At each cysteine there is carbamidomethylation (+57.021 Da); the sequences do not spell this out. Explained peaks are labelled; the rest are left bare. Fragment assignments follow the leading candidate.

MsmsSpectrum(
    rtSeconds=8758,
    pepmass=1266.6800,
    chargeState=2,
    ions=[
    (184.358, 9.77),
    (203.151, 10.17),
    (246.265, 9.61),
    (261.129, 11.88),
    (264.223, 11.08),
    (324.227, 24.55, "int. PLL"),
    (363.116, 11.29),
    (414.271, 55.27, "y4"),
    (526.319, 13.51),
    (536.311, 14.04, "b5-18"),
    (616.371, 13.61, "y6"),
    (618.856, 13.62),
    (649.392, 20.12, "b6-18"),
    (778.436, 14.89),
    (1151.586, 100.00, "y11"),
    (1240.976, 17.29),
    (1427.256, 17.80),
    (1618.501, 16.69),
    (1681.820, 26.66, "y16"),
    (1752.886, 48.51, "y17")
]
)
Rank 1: LTEPLLIATSINDPSSTYTTPGLK - tentative, 60%; none of these - tentative, 40%

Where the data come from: The sample comes from Caenorhabditis elegans. Sample conditions: material: whole worms; extract: tryptic digest of worm lysate. Proteins were digested with trypsin. Which instrument? Q Exactive.